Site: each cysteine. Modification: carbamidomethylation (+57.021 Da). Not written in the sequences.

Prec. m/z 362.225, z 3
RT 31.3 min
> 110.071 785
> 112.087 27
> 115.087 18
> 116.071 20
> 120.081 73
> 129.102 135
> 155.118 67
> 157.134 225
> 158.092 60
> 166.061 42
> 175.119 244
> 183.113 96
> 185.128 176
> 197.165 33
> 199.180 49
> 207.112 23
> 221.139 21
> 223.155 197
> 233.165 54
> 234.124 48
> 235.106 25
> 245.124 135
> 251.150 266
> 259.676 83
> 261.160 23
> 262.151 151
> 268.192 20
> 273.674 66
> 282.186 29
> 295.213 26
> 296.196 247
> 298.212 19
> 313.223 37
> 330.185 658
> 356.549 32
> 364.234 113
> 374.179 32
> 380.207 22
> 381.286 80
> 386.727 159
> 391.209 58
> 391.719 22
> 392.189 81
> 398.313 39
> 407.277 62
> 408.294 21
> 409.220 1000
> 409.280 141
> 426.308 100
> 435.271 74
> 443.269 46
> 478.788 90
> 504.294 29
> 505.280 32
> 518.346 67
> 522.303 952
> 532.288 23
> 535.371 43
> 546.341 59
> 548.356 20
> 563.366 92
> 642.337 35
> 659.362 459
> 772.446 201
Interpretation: KALLHIFSR, very high
PTMs: none; Theoretical neutral mass: 1083.6553 Da; Intensity explained: 90%; Bonds covered: 8 of 8; Precursor neutral mass: 1083.653 Da
Ion assignments: 175.119 -> y(1); 262.151 -> y(2); 409.220 -> y(3); 522.303 -> y(4); 659.362 -> y(5); 330.185 -> y(5)^2; 772.446 -> y(6); 386.727 -> y(6)^2; 443.269 -> y(7)^2; 478.788 -> y(8)^2; 313.223 -> b(3); 426.308 -> b(4); 563.366 -> b(5); 282.186 -> b(5)^2; 158.092 -> y(1)-NH3; 245.124 -> y(2)-NH3; 391.209 -> y(3)-H2O; 392.189 -> y(3)-NH3; 504.294 -> y(4)-H2O; 505.280 -> y(4)-NH3; 642.337 -> y(5)-NH3; 183.113 -> b(2)-NH3; 295.213 -> b(3)-H2O; 296.196 -> b(3)-NH3; 408.294 -> b(4)-H2O; 409.280 -> b(4)-NH3; 546.341 -> b(5)-NH3; 273.674 -> b(5)-NH3^2; 398.313 -> a(4); 535.371 -> a(5); 356.549 -> parent-NH3^3; 157.134 -> internal-AL-CO; 185.128 -> internal-AL; 207.112 -> internal-FS-CO; 223.155 -> internal-LH-CO; 233.165 -> internal-IF-CO; 235.106 -> internal-FS; 251.150 -> internal-LH; 261.160 -> internal-IF; 298.212 -> internal-ALL; 364.234 -> internal-LLH; 435.271 -> internal-ALLH; 110.071 -> imm. H; 112.087 -> imm. R-NH3; 120.081 -> imm. F

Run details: Fragmentation by HCD. Material: synthetic peptides.